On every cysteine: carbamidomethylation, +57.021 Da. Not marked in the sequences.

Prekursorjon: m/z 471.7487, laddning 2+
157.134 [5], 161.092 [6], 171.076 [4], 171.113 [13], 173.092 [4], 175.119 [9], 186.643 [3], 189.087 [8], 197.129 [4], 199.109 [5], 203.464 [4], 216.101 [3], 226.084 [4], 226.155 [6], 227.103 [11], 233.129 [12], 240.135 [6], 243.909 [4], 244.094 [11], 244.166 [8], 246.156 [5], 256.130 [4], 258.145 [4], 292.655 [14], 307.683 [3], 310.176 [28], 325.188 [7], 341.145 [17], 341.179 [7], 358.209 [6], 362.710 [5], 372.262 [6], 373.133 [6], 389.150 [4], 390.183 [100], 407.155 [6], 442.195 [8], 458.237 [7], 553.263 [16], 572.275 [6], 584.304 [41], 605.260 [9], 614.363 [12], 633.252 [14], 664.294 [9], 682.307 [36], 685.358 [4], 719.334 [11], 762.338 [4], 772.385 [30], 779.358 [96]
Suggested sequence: GISTPENPK
Assignment confidence: 0.99
PTMs: none
Molecular formula: C40H67N11O15
Error: +1.1 ppm
Intensity explained: 53%
Backbone bonds with an ion: 5 of 8
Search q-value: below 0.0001
Protein match: UDP-3-O-acylglucosamine N-acyltransferase (lpxD, O66817)
Location: 26-34
Order not shown by the fragments: G1-I2, P5-E6, P8-K9
Peak annotations: 161.092 (internal ST-28); 171.076 (internal ST-18); 171.113 (b2); 189.087 (internal ST); 199.109 (internal TP); 226.084 (internal EN-18); 226.155 (y2-18); 227.103 (internal PE); 240.135 (b3-18); 244.094 (internal EN); 244.166 (y2); 258.145 (b3); 292.655 (y5(2+)); 341.145 (internal PEN); 341.179 (b4-18); 358.209 (y3); 442.195 (internal TPEN); 584.304 (y5); 682.307 (b7-17); 685.358 (y6); 772.385 (y7); 779.358 (b8-17)

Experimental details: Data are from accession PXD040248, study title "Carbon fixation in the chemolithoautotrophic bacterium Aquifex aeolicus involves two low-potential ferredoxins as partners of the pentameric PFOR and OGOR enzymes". Sampled organism(s): Aquifex aeolicus. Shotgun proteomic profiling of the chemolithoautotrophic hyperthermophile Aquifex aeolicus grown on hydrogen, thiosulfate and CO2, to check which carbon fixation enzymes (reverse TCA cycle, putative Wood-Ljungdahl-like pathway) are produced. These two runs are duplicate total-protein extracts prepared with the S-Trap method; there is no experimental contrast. Sample details: strain: VF5; material: cells; medium: SME mineral medium with thiosulfate under H2/CO2; time: late exponential phase; extract: total protein extract (5% SDS), S-Trap digestion. The proteins underwent trypsin digestion. MS instrument: Q Exactive | fragmentation: HCD.